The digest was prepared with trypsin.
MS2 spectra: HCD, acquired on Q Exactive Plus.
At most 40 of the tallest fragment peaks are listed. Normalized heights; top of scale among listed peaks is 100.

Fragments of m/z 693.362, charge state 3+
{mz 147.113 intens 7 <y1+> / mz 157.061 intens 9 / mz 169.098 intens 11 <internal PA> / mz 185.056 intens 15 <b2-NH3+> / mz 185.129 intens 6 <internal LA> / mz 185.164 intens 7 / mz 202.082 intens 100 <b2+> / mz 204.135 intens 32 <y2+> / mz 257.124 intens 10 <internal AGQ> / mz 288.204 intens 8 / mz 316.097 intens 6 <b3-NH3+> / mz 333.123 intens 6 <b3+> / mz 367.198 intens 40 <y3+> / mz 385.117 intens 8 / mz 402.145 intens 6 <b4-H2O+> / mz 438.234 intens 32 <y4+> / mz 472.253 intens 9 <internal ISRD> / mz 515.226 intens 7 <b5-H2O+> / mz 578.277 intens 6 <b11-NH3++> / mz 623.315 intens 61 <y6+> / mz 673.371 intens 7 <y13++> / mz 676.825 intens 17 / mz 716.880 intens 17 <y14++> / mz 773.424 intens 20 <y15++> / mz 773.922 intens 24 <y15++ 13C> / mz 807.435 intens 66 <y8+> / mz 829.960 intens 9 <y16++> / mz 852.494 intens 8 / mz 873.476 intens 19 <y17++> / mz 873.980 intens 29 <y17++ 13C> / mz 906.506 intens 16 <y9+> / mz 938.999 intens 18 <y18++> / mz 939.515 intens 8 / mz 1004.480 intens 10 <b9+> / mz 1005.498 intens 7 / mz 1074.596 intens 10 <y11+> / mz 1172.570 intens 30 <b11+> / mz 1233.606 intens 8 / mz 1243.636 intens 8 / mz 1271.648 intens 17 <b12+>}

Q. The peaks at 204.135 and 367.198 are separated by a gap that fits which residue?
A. Measured gap 163.063 versus residue mass 163.063: a match to tyrosine (Y).

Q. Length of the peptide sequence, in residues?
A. Its length is 20 residues.

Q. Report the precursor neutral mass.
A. 2077.064 Da; that is (m/z − 1.00728) times 3.

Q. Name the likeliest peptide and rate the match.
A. SNMSLISRDPAVLAGQAYGK [almost certain]